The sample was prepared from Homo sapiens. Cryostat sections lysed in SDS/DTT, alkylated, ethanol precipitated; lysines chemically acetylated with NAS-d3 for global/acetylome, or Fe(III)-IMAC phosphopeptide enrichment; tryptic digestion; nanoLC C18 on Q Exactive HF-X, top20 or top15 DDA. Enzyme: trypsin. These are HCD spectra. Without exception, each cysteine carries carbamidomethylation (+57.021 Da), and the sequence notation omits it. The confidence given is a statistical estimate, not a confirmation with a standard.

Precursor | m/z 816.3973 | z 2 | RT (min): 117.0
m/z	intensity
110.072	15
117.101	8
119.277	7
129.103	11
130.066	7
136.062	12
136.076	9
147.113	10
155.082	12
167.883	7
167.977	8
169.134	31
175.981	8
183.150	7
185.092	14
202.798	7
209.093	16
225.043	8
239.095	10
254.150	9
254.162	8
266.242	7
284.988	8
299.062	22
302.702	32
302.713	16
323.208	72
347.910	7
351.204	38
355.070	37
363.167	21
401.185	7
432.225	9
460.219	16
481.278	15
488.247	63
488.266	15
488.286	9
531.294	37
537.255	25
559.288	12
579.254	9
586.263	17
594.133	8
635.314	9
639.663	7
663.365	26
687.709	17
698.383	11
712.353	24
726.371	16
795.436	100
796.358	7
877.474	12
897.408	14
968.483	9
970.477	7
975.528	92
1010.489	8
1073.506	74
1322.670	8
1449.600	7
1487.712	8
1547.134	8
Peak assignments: y7 (795.436) | y9-H3PO4 (975.528) | y9 (1073.506) | y4 (488.247) | int PGPV (351.204) | a6 (531.294) | y13-H3PO4++ (663.365) | y9++ (537.255) | y13++ (712.353) | b4 (363.167) | int PT(+79.97)PPL (586.263) | b2 (209.093) | b5 (460.219) | y9-H3PO4++ (488.266) | int PS (185.092) | b6 (559.288) | int PG (155.082) | y6 (698.383) | int GPV (254.150) | a5 (432.225) | y11++ (635.314)
Best candidate: (-17.03)-QPPGPVPT(+79.97)PPLPSER
Estimated confidence: 99%
Formula: C71H111N18O24P | Theoretical neutral mass: 1630.7756 Da | Backbone bonds with an ion: 7 of 14 | Protein match: ARF GTPase-activating protein GIT1 (GIT1, Q9Y2X7) | Protein positions: 473-487 | Organism: Homo sapiens | Measured neutral mass: 1630.780 Da | Order not shown by the fragments: Q1-P2, P3-G4, P7-T8, P10-L11, P12-R15